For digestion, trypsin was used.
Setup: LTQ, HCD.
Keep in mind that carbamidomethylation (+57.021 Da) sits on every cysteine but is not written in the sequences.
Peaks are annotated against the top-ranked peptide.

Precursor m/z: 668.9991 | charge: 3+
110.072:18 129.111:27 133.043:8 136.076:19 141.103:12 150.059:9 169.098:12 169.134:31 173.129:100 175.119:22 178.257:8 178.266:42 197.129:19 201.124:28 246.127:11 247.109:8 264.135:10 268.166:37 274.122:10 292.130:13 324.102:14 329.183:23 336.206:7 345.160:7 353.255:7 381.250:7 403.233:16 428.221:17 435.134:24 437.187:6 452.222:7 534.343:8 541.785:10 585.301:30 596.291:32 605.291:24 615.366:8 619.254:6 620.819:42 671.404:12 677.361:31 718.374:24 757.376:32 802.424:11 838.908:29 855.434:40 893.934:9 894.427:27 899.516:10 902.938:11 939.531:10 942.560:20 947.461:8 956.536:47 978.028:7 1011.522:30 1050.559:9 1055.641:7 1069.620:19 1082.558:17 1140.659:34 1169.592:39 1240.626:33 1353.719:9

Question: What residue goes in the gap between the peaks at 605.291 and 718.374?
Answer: The observed gap, 113.083, agrees with the residue mass of leucine or isoleucine (L/I), 113.084.

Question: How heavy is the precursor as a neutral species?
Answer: Mass (neutral) 2003.975 Da, computed as (m/z − 1.00728) × 3.

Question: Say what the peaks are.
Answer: 175.119 y1, 403.233 y3, 605.291 y5, 718.374 y6, 855.434 y7, 428.221 y7^2, 1011.522 y9, 1082.558 y10, 541.785 y10^2, 1169.592 y11, 585.301 y11^2, 1240.626 y12, 620.819 y12^2, 1353.719 y13, 677.361 y13^2, 757.376 y14^2, 838.908 y15^2, 902.938 y16^2, 201.124 b2, 329.183 b3, 893.934 y16-H2O^2, 894.427 y16-NH3^2, 173.129 a2, 246.127 int. CL-CO, 264.135 int. QY-CO, 274.122 int. CL, 292.130 int. QY, 324.102 int. YC, 345.160 int. CLA, 437.187 int. YCL, 110.072 immonium H, 133.043 immonium C(cam), 136.076 immonium Y

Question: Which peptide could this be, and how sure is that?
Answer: SIQYCLASAGVHLSDIDR
Certainty: high, 99%